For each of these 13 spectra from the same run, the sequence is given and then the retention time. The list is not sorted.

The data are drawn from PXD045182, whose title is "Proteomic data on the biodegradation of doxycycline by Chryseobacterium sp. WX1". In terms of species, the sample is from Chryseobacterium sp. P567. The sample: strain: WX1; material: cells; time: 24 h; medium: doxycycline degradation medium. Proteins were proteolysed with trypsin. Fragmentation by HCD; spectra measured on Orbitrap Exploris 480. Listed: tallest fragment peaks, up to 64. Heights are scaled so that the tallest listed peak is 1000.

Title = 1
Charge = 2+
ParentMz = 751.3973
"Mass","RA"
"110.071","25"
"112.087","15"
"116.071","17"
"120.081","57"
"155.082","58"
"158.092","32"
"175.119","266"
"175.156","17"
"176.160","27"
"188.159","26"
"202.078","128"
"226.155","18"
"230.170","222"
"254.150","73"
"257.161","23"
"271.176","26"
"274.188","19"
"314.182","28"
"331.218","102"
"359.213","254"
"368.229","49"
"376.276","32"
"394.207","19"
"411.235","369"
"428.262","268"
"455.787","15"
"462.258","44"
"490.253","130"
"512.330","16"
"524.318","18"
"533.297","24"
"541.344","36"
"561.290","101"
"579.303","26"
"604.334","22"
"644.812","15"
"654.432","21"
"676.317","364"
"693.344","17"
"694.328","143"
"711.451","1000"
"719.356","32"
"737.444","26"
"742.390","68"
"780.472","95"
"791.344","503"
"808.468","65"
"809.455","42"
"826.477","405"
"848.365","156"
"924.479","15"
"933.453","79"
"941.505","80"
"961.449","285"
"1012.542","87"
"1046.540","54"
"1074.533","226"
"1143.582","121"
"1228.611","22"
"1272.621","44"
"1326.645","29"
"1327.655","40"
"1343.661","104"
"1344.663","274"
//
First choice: [TMT6plex]-EMAN[Deamidated]N[Deamidated]GLIPGVR
Match confidence: almost certain, 99%
Other possibilities: n/a
Assignments:
175.119,y1
274.188,y2
428.262,y4
541.344,y5
654.432,y6
711.451,y7
826.477,y8
941.505,y9
1012.542,y10
1143.582,y11
359.213,b1
490.253,b2
561.290,b3
676.317,b4
791.344,b5
848.365,b6
961.449,b7
1074.533,b8
1228.611,b10
158.092,y1-NH3
257.161,y2-NH3
314.182,y3-NH3
411.235,y4-NH3
524.318,y5-NH3
809.455,y8-NH3
924.479,y9-NH3
331.218,a1
462.258,a2
533.297,a3
933.453,a7
1046.540,a8
742.390,precursor-H2O 2+
155.082,internal PG
254.150,internal PGV
112.087,imm(R-NH3)
230.170,tag ion
Recorded at 31.7 min

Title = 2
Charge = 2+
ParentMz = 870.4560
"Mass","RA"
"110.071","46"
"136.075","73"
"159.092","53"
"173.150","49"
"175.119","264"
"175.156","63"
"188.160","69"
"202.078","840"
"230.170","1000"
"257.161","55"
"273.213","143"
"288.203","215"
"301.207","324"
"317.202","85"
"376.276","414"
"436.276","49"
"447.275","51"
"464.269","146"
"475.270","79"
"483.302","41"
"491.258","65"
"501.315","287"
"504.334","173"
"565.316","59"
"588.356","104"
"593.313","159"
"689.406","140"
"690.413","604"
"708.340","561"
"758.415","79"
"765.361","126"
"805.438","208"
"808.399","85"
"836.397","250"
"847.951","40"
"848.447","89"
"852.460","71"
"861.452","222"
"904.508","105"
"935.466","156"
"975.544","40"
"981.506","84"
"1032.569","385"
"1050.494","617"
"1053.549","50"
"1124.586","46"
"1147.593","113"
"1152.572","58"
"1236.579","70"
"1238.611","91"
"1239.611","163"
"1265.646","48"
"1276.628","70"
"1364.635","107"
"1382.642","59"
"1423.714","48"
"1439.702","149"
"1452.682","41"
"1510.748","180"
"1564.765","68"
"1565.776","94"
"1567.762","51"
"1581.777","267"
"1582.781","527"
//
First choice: [TMT6plex]-AYEDGAVDWQK[TMT6plex]
Match confidence: almost certain, 99%
Other possibilities: n/a
Assignments:
376.276,y1
504.334,y2
690.413,y3
805.438,y4
904.508,y5
975.544,y6
1032.569,y7
1147.593,y8
1276.628,y9
1439.702,y10
301.207,b1
464.269,b2
593.313,b3
708.340,b4
765.361,b5
836.397,b6
935.466,b7
1050.494,b8
1236.579,b9
1364.635,b10
273.213,a1
436.276,a2
565.316,a3
808.399,a6
861.452,precursor-H2O 2+
136.075,imm(Y)
159.092,imm(W)
230.170,tag ion
Recorded at 28.9 min

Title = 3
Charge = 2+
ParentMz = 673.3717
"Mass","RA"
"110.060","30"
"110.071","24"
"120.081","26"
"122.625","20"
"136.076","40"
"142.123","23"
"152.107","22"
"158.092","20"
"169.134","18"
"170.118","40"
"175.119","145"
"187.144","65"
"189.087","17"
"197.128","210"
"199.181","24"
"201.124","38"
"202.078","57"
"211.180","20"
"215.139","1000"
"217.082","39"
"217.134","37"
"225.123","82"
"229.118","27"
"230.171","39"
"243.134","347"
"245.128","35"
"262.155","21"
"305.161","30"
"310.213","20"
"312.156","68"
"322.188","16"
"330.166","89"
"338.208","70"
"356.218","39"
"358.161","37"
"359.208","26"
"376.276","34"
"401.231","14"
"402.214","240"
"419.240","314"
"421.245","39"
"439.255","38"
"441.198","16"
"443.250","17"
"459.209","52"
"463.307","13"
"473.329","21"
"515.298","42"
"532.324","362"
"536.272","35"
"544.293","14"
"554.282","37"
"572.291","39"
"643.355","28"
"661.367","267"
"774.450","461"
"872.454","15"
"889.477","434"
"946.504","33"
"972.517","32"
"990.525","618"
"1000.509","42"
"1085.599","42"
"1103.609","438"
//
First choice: EILTDLELPFR
Match confidence: almost certain, 99%
Other possibilities: n/a
Assignments:
175.119,y1
322.188,y2
419.240,y3
532.324,y4
661.367,y5
774.450,y6
889.477,y7
990.525,y8
1103.609,y9
243.134,b2
356.218,b3
572.291,b5
158.092,y1-NH3
305.161,y2-NH3
401.231,y3-H2O
402.214,y3-NH3
515.298,y4-NH3
643.355,y5-H2O
872.454,y7-NH3
972.517,y8-H2O
1085.599,y9-H2O
225.123,b2-H2O
338.208,b3-H2O
439.255,b4-H2O
554.282,b5-H2O
215.139,a2
544.293,a5
189.087,internal TD-CO
201.124,internal DL-CO
217.082,internal TD
217.134,internal PF-CO
229.118,internal DL
245.128,internal PF
312.156,internal LTD-H2O
330.166,internal LTD
358.161,internal DLE
443.250,internal ILTD
459.209,internal TDLE
120.081,imm(F)
Recorded at 40.5 min

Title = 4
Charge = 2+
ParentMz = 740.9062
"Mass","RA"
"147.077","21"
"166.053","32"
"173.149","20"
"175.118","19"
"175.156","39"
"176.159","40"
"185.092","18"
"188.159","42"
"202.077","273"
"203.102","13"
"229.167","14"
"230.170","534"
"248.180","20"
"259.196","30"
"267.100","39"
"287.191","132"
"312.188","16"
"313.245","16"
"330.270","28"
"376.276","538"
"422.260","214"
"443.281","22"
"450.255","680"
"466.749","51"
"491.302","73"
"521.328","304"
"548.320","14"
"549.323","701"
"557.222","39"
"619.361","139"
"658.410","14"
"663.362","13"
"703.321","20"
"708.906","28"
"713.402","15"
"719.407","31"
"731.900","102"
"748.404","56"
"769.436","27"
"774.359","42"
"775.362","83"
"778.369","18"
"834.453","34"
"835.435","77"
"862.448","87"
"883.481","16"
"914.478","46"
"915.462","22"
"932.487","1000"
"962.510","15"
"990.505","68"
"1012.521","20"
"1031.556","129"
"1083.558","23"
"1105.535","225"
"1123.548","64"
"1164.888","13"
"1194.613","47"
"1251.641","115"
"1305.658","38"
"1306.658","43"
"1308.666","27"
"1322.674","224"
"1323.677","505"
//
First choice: [TMT6plex]-GYVPSEQN[Deamidated]K[TMT6plex]
Match confidence: almost certain, 99%
Other possibilities: n/a
Assignments:
376.276,y1
491.302,y2
619.361,y3
748.404,y4
835.435,y5
932.487,y6
466.749,y6 2+
1031.556,y7
1194.613,y8
287.191,b1
450.255,b2
549.323,b3
862.448,b6
990.505,b7
1105.535,b8
914.478,y6-H2O
915.462,y6-NH3
259.196,a1
422.260,a2
521.328,a3
834.453,a6
962.510,a7
731.900,precursor-H2O 2+
185.092,internal PS
557.222,internal PSEQN[Deamidated]
230.170,tag ion
Recorded at 20.5 min

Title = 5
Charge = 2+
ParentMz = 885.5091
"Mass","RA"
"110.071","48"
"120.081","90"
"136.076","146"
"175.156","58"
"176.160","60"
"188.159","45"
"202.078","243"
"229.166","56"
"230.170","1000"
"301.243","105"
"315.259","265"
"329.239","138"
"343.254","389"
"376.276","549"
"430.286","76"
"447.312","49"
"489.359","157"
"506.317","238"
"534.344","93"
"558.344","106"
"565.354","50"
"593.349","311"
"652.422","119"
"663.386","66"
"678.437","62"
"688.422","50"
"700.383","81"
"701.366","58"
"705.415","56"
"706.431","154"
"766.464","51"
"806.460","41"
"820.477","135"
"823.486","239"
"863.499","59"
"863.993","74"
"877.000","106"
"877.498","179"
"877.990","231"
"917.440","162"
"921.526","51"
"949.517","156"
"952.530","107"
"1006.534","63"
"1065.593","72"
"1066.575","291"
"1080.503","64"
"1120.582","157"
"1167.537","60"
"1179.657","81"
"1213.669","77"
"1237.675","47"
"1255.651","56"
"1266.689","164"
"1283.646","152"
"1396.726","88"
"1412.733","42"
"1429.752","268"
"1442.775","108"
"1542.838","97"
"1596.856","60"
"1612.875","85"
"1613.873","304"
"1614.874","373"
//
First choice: [TMT6plex]-VTQFTTSIESAK[TMT6plex]
Match confidence: almost certain, 99%
Other possibilities: n/a
Assignments:
376.276,y1
447.312,y2
534.344,y3
663.386,y4
863.499,y6
1065.593,y8
329.239,b1
430.286,b2
558.344,b3
705.415,b4
806.460,b5
301.243,a1
120.081,imm(F)
230.170,tag ion
Recorded at 33.0 min

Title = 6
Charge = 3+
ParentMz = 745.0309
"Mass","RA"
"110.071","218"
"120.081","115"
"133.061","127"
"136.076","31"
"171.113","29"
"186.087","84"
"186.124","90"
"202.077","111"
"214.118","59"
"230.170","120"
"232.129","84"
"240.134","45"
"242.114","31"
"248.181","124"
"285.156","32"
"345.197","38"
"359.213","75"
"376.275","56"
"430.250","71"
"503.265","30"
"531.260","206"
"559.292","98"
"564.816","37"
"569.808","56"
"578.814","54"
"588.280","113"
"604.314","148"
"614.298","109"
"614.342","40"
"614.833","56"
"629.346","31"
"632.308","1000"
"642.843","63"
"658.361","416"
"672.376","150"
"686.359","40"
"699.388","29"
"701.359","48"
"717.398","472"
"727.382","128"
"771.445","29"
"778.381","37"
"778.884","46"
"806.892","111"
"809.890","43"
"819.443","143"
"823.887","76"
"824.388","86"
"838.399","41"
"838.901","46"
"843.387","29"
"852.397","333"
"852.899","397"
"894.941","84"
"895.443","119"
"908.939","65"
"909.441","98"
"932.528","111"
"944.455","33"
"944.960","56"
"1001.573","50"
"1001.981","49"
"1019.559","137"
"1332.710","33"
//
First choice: [TMT6plex]-EAELFLSHAGSDC[Carbamidomethyl]GIANVN
Match confidence: almost certain, 99%
Other possibilities: n/a
Assignments:
133.061,y1
232.129,y2
359.213,b1
430.250,b2
559.292,b3
672.376,b4
819.443,b5
932.528,b6
1019.559,b7
578.814,b8 2+
642.843,b10 2+
686.359,b11 2+
823.887,b13 2+
852.397,b14 2+
908.939,b15 2+
944.455,b16 2+
214.118,y2-H2O
569.808,b8-H2O 2+
843.387,b14-H2O 2+
285.156,internal ANV
110.071,imm(H)
120.081,imm(F)
230.170,tag ion
824.388,b13 2+ iso1
852.899,b14 2+ iso1
909.441,b15 2+ iso1
944.960,b16 2+ iso1
Recorded at 34.6 min

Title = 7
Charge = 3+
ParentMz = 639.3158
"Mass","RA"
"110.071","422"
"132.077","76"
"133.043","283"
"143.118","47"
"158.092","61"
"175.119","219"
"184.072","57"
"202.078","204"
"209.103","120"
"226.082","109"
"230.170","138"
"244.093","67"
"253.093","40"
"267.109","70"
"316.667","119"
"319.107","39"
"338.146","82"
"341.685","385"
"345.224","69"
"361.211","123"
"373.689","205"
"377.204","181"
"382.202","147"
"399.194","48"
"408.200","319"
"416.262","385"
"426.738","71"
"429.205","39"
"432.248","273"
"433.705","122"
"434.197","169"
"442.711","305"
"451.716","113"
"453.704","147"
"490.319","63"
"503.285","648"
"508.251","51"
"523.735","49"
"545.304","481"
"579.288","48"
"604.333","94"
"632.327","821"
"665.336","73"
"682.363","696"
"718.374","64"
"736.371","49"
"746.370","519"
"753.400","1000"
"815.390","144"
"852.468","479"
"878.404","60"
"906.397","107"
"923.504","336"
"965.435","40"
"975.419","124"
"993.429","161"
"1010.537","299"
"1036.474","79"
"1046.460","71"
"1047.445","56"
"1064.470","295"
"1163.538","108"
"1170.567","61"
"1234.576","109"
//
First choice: [TMT6plex]-MAAENC[Carbamidomethyl]SAVAHEAGLR
Match confidence: almost certain, 99%
Other possibilities: n/a
Assignments:
175.119,y1
345.224,y3
416.262,y4
545.304,y5
682.363,y6
341.685,y6 2+
753.400,y7
377.204,y7 2+
852.468,y8
426.738,y8 2+
923.504,y9
1010.537,y10
1170.567,y11
361.211,b1
432.248,b2
503.285,b3
632.327,b4
746.370,b5
906.397,b6
993.429,b7
1064.470,b8
1163.538,b9
1234.576,b10
158.092,y1-NH3
665.336,y6-NH3
736.371,y7-NH3
975.419,b7-H2O
1046.460,b8-H2O
1047.445,b8-NH3
604.333,a4
718.374,a5
878.404,a6
965.435,a7
1036.474,a8
209.103,internal AH
226.082,internal EN-H2O
244.093,internal EN
267.109,internal HE
319.107,internal C[Carbamidomethyl]SA
338.146,internal AHE
110.071,imm(H)
133.043,imm(C(cam))
230.170,tag ion
Recorded at 21.6 min

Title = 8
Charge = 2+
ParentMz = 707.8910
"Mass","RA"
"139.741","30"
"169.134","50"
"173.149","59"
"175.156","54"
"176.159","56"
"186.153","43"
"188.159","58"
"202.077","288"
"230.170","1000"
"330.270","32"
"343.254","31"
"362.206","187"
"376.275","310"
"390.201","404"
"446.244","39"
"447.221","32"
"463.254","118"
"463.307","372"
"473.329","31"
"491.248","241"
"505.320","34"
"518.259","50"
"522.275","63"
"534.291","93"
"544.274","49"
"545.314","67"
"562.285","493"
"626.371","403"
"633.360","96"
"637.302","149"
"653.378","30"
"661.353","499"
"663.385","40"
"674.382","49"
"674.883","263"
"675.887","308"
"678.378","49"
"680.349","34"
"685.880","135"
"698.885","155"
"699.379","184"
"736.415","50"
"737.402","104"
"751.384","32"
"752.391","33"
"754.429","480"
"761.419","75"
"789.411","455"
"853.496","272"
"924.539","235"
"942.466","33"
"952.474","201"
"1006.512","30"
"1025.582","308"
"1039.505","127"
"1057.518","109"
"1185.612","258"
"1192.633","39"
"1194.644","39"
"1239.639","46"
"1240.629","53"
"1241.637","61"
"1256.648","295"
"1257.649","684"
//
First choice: [TMT6plex]-C[Carbamidomethyl]TAVQYSK[TMT6plex]
Match confidence: almost certain, 99%
Other possibilities: n/a
Assignments:
376.275,y1
463.307,y2
626.371,y3
754.429,y4
853.496,y5
924.539,y6
1025.582,y7
390.201,b1
491.248,b2
562.285,b3
661.353,b4
789.411,b5
952.474,b6
1039.505,b7
736.415,y4-H2O
737.402,y4-NH3
544.274,b3-H2O
362.206,a1
463.254,a2
534.291,a3
633.360,a4
761.419,a5
698.885,precursor-H2O 2+
699.379,precursor-NH3 2+
230.170,tag ion
Recorded at 19.7 min

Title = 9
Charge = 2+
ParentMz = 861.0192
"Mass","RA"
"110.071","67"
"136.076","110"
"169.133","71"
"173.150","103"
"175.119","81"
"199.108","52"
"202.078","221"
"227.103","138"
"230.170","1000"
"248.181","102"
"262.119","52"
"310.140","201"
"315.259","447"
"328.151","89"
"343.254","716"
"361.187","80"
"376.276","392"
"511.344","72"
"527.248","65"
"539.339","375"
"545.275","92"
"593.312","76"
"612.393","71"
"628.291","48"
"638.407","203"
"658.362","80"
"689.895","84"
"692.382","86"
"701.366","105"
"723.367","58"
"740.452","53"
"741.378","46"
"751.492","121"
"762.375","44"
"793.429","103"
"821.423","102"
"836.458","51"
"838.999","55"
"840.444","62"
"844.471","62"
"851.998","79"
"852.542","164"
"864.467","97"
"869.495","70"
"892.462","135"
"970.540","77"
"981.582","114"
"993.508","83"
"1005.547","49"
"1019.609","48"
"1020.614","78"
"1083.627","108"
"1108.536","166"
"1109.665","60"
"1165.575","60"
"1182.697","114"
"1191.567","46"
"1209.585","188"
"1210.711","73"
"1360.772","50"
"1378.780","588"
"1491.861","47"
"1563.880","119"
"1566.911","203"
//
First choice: [TMT6plex]-LPATQETLVYK[TMT6plex]
Match confidence: almost certain, 99%
Other possibilities: n/a
Assignments:
376.276,y1
539.339,y2
638.407,y3
751.492,y4
852.542,y5
981.582,y6
1378.780,y10
689.895,y10 2+
343.254,b1
511.344,b3
612.393,b4
740.452,b5
869.495,b6
970.540,b7
1083.627,b8
1182.697,b9
1360.772,y10-H2O
315.259,a1
527.248,internal PATQE
628.291,internal PATQET
136.076,imm(Y)
230.170,tag ion
Recorded at 33.1 min

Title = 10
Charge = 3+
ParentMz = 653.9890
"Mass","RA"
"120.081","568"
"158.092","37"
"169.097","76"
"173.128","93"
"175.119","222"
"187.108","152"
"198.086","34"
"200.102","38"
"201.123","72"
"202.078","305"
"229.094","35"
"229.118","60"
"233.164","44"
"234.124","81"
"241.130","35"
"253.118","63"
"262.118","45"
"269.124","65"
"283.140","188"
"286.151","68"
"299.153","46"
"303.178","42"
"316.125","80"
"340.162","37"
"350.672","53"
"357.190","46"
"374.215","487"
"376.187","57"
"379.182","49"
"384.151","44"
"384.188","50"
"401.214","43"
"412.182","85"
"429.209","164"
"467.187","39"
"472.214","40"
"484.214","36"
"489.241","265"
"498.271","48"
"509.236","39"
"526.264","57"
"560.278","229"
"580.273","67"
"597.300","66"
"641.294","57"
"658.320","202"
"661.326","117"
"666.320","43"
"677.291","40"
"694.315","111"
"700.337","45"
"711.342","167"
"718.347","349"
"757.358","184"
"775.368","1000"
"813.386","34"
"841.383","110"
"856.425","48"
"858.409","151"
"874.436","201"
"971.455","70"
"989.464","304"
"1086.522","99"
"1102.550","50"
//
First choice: LSGGNPANFLDVGGTADAQR
Match confidence: almost certain, 99%
Other possibilities: n/a
Assignments:
175.119,y1
303.178,y2
374.215,y3
489.241,y4
560.278,y5
661.326,y6
718.347,y7
775.368,y8
874.436,y9
989.464,y10
1102.550,y11
201.123,b2
429.209,b5
526.264,b6
597.300,b7
711.342,b8
858.409,b9
1086.522,b11
158.092,y1-NH3
286.151,y2-NH3
357.190,y3-NH3
472.214,y4-NH3
700.337,y7-H2O
350.672,y7-H2O 2+
757.358,y8-H2O
379.182,y8-H2O 2+
856.425,y9-H2O
971.455,y10-H2O
412.182,b5-NH3
509.236,b6-NH3
580.273,b7-NH3
694.315,b8-NH3
841.383,b9-NH3
173.128,a2
401.214,a5
169.097,internal PA
200.102,internal AQ
229.094,internal GGN
229.118,internal LD
234.124,internal NF-CO
262.118,internal NF
269.124,internal GNP
283.140,internal NPA
316.125,internal SGGN
340.162,internal GNPA
376.187,internal FLD
658.320,internal PANFLD
120.081,imm(F)
Recorded at 31.2 min

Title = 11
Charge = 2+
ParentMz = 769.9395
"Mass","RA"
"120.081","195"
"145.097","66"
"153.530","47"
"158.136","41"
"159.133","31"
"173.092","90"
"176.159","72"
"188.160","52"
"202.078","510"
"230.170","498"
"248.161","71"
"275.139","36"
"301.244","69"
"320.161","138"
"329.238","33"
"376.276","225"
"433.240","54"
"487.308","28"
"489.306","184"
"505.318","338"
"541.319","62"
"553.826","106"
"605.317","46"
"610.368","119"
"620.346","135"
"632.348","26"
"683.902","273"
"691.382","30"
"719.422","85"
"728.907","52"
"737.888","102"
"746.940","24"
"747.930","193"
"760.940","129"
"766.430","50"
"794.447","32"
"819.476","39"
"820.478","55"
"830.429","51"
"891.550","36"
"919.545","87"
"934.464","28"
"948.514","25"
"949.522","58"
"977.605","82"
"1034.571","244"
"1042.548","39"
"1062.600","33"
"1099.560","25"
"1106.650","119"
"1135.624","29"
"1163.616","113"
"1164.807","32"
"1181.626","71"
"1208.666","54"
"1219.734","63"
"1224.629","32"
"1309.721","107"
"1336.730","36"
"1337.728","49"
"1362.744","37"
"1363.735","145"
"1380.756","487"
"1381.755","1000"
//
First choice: TAFIEK[TMT6plex]DEK[TMT6plex]
Match confidence: highly likely, 90%
Other possibilities: n/a
Assignments:
376.276,y1
505.318,y2
620.346,y3
977.605,y4
489.306,y4 2+
1106.650,y5
553.826,y5 2+
1219.734,y6
610.368,y6 2+
683.902,y7 2+
719.422,y8 2+
173.092,b2
320.161,b3
433.240,b4
919.545,b6
1034.571,b7
1163.616,b8
487.308,y2-H2O
145.097,a2
891.550,a6
1135.624,a8
760.940,precursor-H2O 2+
120.081,imm(F)
230.170,tag ion
Recorded at 20.8 min

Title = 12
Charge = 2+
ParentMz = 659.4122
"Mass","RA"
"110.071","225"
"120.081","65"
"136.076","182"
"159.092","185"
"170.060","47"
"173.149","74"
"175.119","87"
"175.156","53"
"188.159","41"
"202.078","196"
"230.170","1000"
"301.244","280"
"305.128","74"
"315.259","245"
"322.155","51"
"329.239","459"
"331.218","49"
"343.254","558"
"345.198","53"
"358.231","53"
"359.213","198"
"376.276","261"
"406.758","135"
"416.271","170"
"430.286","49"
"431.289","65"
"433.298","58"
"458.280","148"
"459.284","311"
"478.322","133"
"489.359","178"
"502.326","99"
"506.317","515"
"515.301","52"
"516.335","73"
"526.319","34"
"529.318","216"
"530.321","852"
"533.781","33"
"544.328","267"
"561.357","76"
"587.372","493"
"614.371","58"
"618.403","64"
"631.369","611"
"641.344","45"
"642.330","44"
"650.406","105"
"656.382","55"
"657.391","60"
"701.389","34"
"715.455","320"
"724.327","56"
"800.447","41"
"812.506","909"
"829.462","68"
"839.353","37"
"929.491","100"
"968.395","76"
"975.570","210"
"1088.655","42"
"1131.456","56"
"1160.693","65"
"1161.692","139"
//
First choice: [TMT6plex]-LYPPELK[TMT6plex]
Match confidence: almost certain, 99%
Other possibilities: n/a
Assignments:
376.276,y1
489.359,y2
618.403,y3
715.455,y4
358.231,y4 2+
812.506,y5
406.758,y5 2+
975.570,y6
343.254,b1
506.317,b2
829.462,b5
315.259,a1
478.322,a2
650.406,precursor-H2O 2+
136.076,imm(Y)
230.170,tag ion
Recorded at 33.6 min

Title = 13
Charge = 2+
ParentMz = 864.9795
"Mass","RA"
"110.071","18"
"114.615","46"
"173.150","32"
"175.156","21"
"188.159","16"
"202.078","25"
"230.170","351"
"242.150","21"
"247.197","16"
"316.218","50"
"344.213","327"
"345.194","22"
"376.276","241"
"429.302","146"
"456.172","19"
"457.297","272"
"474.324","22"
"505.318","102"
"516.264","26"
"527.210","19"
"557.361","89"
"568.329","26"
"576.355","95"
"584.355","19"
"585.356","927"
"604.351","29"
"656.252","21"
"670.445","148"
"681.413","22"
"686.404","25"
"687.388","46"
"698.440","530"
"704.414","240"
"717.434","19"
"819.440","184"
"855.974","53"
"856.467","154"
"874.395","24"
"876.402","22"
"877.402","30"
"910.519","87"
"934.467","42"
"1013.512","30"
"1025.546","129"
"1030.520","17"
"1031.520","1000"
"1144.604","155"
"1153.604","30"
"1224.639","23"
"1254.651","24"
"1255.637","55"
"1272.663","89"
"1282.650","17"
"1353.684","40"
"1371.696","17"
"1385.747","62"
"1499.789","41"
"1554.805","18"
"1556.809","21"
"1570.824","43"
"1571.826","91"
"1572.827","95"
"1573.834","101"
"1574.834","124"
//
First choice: [TMT6plex]-NIQIPDDQAEK[TMT6plex]
Match confidence: almost certain, 99%
Other possibilities: n/a
Assignments:
376.276,y1
505.318,y2
576.355,y3
704.414,y4
819.440,y5
934.467,y6
1031.520,y7
516.264,y7 2+
1144.604,y8
1272.663,y9
1385.747,y10
344.213,b1
457.297,b2
585.356,b3
698.440,b4
910.519,b6
1025.546,b7
1153.604,b8
1224.639,b9
1353.684,b10
686.404,y4-H2O
687.388,y4-NH3
1013.512,y7-H2O
1254.651,y9-H2O
1255.637,y9-NH3
568.329,b3-NH3
681.413,b4-NH3
316.218,a1
429.302,a2
557.361,a3
670.445,a4
855.974,precursor-H2O 2+
856.467,precursor-NH3 2+
242.150,internal IQ
456.172,internal PDDQ
527.210,internal PDDQA
656.252,internal PDDQAE
230.170,tag ion
Recorded at 27.7 min